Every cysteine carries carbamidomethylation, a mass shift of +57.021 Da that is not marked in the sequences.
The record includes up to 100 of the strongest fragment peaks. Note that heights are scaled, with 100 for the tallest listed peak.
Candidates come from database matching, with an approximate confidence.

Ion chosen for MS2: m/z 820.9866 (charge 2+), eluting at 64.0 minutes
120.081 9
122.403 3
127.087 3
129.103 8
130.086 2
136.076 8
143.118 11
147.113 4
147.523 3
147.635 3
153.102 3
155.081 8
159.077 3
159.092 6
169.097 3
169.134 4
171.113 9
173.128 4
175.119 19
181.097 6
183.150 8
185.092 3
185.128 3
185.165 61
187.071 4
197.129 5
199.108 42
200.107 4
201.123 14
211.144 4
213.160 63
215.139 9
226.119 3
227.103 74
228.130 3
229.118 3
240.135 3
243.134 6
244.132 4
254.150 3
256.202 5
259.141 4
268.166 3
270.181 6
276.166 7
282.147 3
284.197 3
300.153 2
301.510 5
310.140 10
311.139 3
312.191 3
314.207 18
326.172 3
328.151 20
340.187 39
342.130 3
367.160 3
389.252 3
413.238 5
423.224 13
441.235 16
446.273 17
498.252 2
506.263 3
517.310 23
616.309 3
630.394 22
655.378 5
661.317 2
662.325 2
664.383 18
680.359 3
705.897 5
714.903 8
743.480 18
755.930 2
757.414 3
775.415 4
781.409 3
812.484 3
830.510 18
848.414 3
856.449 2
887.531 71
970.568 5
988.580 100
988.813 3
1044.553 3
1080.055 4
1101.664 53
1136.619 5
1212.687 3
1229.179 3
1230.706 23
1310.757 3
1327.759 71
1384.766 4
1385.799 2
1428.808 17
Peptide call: IVTPELTGSLLAGITR, 99%
Chemical formula: C73H129N19O23 | Intensity explained: 80% | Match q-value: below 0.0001 | Source protein: branched-chain-amino-acid transaminase (OGH68_26125, A0ABY6IF85) | Residues the ladder does not order: I1-V2
Peak identities:
988.580 → y10
227.103 → internal PE
887.531 → y9
1327.759 → y13
213.160 → b2
185.165 → a2
1101.664 → y11
199.108 → internal TP
340.187 → internal PEL
517.310 → y5
1230.706 → y12
630.394 → y6
328.151 → internal TPE
175.119 → y1
664.383 → y13²⁺
830.510 → y8
314.207 → b3
743.480 → y7
446.273 → y4
1428.808 → y14
441.235 → internal TPEL
201.123 → internal VT
143.118 → internal GI-CO
310.140 → internal TPE-H2O
215.139 → internal LT
171.113 → internal GI
714.903 → y14²⁺
276.166 → y2
181.097 → internal TP-H2O
243.134 → internal EL
655.378 → y13-H2O²⁺
970.568 → y10-H2O
197.129 → internal LT-H2O
705.897 → y14-H2O²⁺
259.141 → y2-NH3
173.128 → internal VT-CO
1212.687 → y12-H2O
185.128 → internal LA
159.077 → internal TG
389.252 → y3
755.930 → y15-NH3²⁺

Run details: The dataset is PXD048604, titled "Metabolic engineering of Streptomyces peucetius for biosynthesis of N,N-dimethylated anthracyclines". The sample originates from Streptomyces peucetius subsp. caesius. The digesting enzyme was trypsin. Note that the data were acquired on Q Exactive HF with HCD fragmentation.